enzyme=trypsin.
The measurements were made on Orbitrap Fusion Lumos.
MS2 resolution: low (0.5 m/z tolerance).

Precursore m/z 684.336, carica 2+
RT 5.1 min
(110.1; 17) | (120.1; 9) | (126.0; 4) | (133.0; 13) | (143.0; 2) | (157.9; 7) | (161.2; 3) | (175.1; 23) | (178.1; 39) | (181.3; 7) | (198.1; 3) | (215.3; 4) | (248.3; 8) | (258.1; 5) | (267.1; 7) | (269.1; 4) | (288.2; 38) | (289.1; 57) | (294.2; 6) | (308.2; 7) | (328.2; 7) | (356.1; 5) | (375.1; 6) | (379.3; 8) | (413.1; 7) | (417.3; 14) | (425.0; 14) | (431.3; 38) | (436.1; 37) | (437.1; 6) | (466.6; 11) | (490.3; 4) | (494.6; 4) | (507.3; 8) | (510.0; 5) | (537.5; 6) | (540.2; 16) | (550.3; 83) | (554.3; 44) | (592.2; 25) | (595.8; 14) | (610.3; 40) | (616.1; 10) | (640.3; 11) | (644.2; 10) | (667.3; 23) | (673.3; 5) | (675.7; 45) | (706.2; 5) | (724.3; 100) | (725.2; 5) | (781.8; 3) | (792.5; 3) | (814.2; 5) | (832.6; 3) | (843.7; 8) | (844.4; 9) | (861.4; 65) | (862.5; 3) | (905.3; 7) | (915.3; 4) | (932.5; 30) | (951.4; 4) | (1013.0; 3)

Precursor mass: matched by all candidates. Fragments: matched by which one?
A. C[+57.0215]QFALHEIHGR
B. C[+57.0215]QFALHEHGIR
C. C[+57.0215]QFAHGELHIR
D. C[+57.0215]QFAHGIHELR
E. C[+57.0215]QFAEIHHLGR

Answer: D (C[+57.0215]QFAHGIHELR).

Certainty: 99%
Assignments: 110.1: Imm-H; 120.1: Imm-F; 133.0: a1+; 175.1: y1+; 288.2: y2+; 289.1: b2+; 417.3: y3+; 431.3: y7++; 436.1: b3+; 437.1: b3+ 13C; 466.6: y8++; 490.3: b4-NH3+; 507.3: b4+; 540.2: y9++; 554.3: y4+; 644.2: b5+; 667.3: y5+; 673.3: a6+; 675.7: parent-H2O++; 724.3: y6+; 725.2: y6+ 13C; 844.4: y7-NH3+; 861.4: y7+; 862.5: y7+ 13C; 932.5: y8+; 951.4: b8+